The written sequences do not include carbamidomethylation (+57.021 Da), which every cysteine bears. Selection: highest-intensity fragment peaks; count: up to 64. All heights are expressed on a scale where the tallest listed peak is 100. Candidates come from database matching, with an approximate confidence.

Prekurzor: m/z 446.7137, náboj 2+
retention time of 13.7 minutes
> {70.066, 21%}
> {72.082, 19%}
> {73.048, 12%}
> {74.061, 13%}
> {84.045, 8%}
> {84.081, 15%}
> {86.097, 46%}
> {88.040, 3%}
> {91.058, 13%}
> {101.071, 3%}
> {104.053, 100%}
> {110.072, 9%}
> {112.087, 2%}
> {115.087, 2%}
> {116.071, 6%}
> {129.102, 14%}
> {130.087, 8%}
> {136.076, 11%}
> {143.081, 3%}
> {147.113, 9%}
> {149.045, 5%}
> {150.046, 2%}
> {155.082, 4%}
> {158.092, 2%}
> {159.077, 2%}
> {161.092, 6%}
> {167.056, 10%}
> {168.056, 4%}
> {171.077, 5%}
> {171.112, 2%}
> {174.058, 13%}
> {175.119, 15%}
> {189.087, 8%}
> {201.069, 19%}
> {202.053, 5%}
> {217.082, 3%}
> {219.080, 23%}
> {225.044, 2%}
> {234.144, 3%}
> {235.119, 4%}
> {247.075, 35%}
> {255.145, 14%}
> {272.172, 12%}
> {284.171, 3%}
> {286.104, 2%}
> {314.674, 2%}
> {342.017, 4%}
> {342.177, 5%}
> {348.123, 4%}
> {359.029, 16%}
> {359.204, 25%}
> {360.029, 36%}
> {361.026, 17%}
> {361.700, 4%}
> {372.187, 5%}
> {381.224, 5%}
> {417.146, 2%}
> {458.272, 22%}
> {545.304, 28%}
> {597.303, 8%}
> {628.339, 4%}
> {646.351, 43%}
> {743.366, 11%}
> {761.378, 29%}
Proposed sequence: MDTSVSPR (prob. 0.99)
PTMs: none
Backbone bonds with an ion: 7 of 7
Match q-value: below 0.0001
From protein: exoribonuclease II (MXAN_0024, Q1DGB6)
Taxon: Myxococcus xanthus
Precursor neutral mass: 891.413 Da
Order not fixed by the main ion series: none
Interpreted peaks:
175.119: y1
272.172: y2
359.204: y3
458.272: y4
545.304: y5
646.351: y6
761.378: y7
247.075: b2
348.123: b3
158.092: y1-NH3
255.145: y2-NH3
342.177: y3-NH3
628.339: y6-H2O
314.674: y6-H2O 2+
743.366: y7-H2O
372.187: y7-H2O 2+
417.146: b4-H2O
219.080: a2
161.092: internal TS-CO
171.077: internal TS-H2O
189.087: internal TS
217.082: internal DT
70.066: immonium P
72.082: immonium V
74.061: immonium T
88.040: immonium D
104.053: immonium M
112.087: immonium R-NH3

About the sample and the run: Taxon: Myxococcus xanthus DK 1622. Recorded for this sample: strain: DK1622 derivative. Enzymatic digestion was performed using trypsin. Acquired on Q Exactive.